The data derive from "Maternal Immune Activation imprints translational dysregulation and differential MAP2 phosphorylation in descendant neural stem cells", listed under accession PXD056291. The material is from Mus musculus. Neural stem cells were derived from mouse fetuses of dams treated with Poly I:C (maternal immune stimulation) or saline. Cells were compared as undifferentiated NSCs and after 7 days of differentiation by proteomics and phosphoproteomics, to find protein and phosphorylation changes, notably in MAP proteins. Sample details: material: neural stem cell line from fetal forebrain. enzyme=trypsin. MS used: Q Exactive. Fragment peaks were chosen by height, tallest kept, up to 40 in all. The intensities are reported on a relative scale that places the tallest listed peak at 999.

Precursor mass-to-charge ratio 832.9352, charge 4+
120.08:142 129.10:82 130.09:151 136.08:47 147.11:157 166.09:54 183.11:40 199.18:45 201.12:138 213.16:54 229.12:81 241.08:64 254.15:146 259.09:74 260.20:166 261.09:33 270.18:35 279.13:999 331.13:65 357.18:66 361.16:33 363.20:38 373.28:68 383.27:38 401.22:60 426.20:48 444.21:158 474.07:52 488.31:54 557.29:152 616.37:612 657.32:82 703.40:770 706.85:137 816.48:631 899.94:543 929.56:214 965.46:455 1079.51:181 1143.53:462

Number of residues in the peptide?
31 residues in total.

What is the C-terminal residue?
Lysine (K)

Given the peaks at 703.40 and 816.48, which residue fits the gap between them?
The observed gap, 113.08, agrees with the residue mass of leucine or isoleucine (L/I), 113.08.

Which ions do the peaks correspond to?
120.08 = immonium F, 129.10 = y1-H2O+, 130.09 = y1-NH3+, 147.11 = y1+, 183.11 = internal VT-H2O, 201.12 = internal VT, 229.12 = internal VE, 241.08 = internal EE-H2O, 259.09 = internal EE, 260.20 = y2+, 261.09 = internal EM, 331.13 = internal SGAD, 357.18 = internal GADI, 363.20 = b3+, 373.28 = y3+, 488.31 = y4+, 616.37 = y6+, 657.32 = b12++, 703.40 = y7+, 706.85 = b13++, 816.48 = y8+, 899.94 = b17++, 929.56 = y9+, 965.46 = b18++, 1079.51 = b20++

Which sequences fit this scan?
1. SKFPEHTIMAGNVVTGEMVEELILSGADIIK (confidence 99%)

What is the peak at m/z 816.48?
The peak at m/z 816.48 is y8+: the last 8 residues (LSGADIIK), charge 1+.

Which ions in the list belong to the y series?
y1, y2, y3, y4, y6, y7, y8 and y9.

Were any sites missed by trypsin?
Missed cleavages: 1; C-terminal to K2.